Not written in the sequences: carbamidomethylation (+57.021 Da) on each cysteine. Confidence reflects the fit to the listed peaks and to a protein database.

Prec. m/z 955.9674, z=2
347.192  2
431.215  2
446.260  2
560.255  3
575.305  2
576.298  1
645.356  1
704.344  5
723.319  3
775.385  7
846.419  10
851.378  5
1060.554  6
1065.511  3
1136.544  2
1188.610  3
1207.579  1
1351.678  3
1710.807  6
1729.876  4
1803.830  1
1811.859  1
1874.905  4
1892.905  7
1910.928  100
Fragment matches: 347.19: y_3 +EAK, 446.26: y_4 +V, 575.31: y_5 +E, 704.34: y_6 +E, 775.39: y_7 +A, 846.42: y_8 +A, 1060.55: y_9 +K(+86.04), 1188.61: y_10 +Q, 1351.68: y_11 +Y, 1710.81: y_14 +TEE, 1811.86: y_15 +T, 431.22: b_4, 560.26: b_5 +E, 723.32: b_6 +Y, 851.38: b_7 +Q, 1065.51: b_8 +K(+86.04), 1136.54: b_9 +A, 1207.58: b_10 +A, 1910.93: precursor
Interpretation: VTTEEYQK(+86.04)AAEEVEAK 0.90
Mass error: +2.4 ppm; Explained intensity: 90%; Source protein: MICOS complex subunit Mic19 (Chchd3, Q9CRB9); Residues whose order the peaks leave open: T3-E4, E14-K16

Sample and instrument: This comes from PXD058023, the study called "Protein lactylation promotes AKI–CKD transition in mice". Taxonomy: Mus musculus. Recorded for this sample: material: kidney. The digestion used trypsin. Mass spectrometer used: timsTOF Pro. Multiply charged fragments may be listed at their singly charged m/z, since the data were charge-deconvoluted.